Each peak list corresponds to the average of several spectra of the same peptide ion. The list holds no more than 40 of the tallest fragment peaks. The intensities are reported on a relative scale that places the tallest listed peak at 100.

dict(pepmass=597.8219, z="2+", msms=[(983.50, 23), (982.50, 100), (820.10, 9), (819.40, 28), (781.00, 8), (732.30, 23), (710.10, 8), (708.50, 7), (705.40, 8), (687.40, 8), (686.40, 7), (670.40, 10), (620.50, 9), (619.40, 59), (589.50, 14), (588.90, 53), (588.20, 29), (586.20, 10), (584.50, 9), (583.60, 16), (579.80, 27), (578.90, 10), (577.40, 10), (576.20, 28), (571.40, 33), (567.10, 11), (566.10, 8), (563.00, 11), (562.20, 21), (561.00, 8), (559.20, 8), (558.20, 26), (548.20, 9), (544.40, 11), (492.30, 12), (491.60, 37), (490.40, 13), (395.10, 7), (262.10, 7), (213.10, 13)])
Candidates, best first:
1. LVYSIEDISR (0.99)
Mods: none; Formula: C53H87N13O18; Share of listed intensity explained: 59%; From protein: Minichromosome loss protein 1 (mcl1, Q9C107); Residues the ladder does not order: L1-V2, D7-I8, S9-R10
Assigned peaks:
* 982.50 = y8
* 619.40 = y5
* 588.90 = p-H2O++
* 491.60 = y8++
* 819.40 = y7
* 576.20 = b5
* 558.20 = b5-H2O
* 732.30 = y6
* 983.50 = y8 M+1
* 213.10 = b2
* 490.40 = y4
* 620.50 = y5 M+1
* 559.20 = b5-H2O M+1
* 705.40 = b6
* 687.40 = b6-H2O
* 262.10 = y2

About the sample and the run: The analysed material came from Schizosaccharomyces pombe. Fragment ions were generated by CID. Fragment masses are of low resolution, good to about 0.5 m/z.